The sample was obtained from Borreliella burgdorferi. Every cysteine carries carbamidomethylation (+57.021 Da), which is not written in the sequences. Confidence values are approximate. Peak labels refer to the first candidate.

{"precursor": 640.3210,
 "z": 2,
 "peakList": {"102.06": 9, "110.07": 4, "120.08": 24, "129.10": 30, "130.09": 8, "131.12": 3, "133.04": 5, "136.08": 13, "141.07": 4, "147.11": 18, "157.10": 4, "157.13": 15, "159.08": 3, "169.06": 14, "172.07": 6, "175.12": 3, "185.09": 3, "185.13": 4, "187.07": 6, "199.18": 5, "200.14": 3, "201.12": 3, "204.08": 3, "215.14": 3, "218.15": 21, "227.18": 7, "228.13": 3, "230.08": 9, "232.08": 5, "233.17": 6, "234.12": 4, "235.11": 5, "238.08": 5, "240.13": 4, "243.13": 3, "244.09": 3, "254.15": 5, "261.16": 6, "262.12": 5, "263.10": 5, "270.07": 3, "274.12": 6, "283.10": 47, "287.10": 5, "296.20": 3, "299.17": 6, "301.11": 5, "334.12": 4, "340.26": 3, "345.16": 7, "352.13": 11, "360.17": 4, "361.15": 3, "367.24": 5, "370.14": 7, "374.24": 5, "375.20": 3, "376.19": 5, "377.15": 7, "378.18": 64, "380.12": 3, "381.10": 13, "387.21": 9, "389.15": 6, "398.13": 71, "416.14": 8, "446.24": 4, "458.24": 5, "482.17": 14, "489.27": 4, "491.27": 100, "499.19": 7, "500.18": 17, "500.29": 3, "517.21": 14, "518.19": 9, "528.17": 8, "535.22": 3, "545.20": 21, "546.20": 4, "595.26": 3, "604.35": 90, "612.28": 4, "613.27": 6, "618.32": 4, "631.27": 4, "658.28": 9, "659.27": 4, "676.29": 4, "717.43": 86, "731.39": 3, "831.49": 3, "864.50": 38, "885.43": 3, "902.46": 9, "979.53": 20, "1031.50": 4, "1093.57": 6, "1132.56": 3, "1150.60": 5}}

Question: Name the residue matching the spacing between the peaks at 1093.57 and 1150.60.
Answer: The peaks are 57.03 apart, matching glycine (G) with residue mass 57.02.

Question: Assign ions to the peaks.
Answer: 147.11 y1 +K, 218.15 y2 +A, 378.18 y3 +C, 491.27 y4 +L, 604.35 y5 +I, 717.43 y6 +L, 864.50 y7 +F, 979.53 y8 +D, 1093.57 y9 +N, 1150.60 y10 +G, 187.07 b2 +EG, 301.11 b3 +N, 416.14 b4 +D, 676.29 b6 +FL, 902.46 b8 +IL, 129.10 y1-H2O, 130.09 y1-NH3, 200.14 y2-H2O, 201.12 y2-NH3, 360.17 y3-H2O, 361.15 y3-NH3, 169.06 b2-H2O, 283.10 b3-H2O, 398.13 b4-H2O, 545.20 b5-H2O, 658.28 b6-H2O, 659.27 b6-NH3, 885.43 b8-NH3, 102.06 a1, 159.08 a2, 172.07 int(GN), 199.18 int(LI-CO), 204.08 int(CA-CO), 227.18 int(LI), 230.08 int(ND), 232.08 int(CA), 233.17 int(FL-CO), 235.11 int(DF-CO), 261.16 int(FL), 263.10 int(DF), 274.12 int(LC), 287.10 int(GND), 340.26 int(LIL), 345.16 int(LCA), 374.24 int(FLI), 376.19 int(DFL), 377.15 int(NDF), 387.21 int(ILC), 458.24 int(ILCA), 489.27 int(DFLI), 500.29 int(LILC), 120.08 imm(F), 133.04 imm(C(cam)), 546.20 b5-H2O iso1

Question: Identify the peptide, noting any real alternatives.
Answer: EGNDFLILCAK (99%)

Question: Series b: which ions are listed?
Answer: b2, b3, b4, b6 and b8.

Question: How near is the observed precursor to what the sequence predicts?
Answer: Using the theoretical m/z of 640.3212, one obtains an error of -0.3 ppm.

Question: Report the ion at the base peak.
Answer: m/z 491.27 represents y4, namely the last 4 residues (LCAK), charge 1+.